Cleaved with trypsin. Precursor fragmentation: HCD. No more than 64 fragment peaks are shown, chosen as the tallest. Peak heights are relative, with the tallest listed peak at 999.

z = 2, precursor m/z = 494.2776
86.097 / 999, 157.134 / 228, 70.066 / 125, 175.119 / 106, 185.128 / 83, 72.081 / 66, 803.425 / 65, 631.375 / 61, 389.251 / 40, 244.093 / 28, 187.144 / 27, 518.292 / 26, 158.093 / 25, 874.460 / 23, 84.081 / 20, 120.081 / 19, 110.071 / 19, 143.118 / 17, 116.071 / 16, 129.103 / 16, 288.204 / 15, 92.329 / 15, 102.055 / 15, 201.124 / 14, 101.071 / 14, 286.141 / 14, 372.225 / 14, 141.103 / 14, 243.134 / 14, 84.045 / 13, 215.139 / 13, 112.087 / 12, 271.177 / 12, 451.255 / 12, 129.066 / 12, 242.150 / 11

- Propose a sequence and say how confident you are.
  LAGDLETLR [very strong]

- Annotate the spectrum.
  immonium E-18 84.045
immonium L/I 86.097
internal AG-28 101.071
immonium E 102.055
immonium R-17 112.087
internal AG 129.066
a2 157.134
y1-17 158.093
y1 175.119
b2 185.128
internal TL-28 187.144
internal TL 215.139
b3 242.150
internal LE 243.134
internal AGD 244.093
y2-17 271.177
internal GDL 286.141
y2 288.204
y3-17 372.225
y3 389.251
y4 518.292
y5 631.375
y7 803.425
y8 874.460

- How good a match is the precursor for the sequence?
  The computed m/z is 494.2771; the error is therefore +1.0 ppm.